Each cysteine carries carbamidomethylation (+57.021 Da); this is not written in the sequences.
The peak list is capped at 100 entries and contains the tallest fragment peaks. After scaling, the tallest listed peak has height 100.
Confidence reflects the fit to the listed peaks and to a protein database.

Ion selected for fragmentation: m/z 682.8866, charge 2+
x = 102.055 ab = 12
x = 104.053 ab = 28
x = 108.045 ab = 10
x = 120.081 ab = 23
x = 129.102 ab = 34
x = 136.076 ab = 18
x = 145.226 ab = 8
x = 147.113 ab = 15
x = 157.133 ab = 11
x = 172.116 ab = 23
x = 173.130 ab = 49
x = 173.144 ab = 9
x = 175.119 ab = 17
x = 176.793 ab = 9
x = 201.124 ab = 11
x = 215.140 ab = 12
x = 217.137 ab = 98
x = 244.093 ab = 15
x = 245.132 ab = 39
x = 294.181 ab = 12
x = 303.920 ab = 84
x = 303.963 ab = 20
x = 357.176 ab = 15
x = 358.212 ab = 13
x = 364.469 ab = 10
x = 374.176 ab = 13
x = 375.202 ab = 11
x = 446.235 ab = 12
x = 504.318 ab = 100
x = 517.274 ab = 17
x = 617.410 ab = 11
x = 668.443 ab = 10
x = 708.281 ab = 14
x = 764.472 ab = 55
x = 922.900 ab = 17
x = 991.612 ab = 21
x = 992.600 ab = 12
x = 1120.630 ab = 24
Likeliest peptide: MLENIFLPLFK (99%)
Molecular formula: C67H105N13O15S
Backbone bonds with an ion: 7 of 10
Protein's organism: Mus musculus
Measured neutral mass: 1363.759 Da
Order not fixed by the main ion series: M1-L2, N4-I5, P8-L9
Marked peaks:
mz,ion
102.06,imm. E
104.05,imm. M
120.08,imm. F
129.10,y_1-18
147.11,y_1
217.14,a_2
244.09,internal-EN
245.13,b_2
294.18,y_2
357.18,internal-LEN
358.21,internal-FLP
374.18,b_3
375.20,internal-NIF
504.32,y_4
617.41,y_5
764.47,y_6
991.61,y_8
1120.63,y_9

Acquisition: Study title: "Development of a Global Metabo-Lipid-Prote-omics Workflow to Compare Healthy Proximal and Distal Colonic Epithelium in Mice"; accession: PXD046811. Source species: Mus musculus. Recorded for this sample: genotype: wild type; health: healthy. Protein cleavage by trypsin. Fragmentation by HCD; spectra measured on Q Exactive HF-X.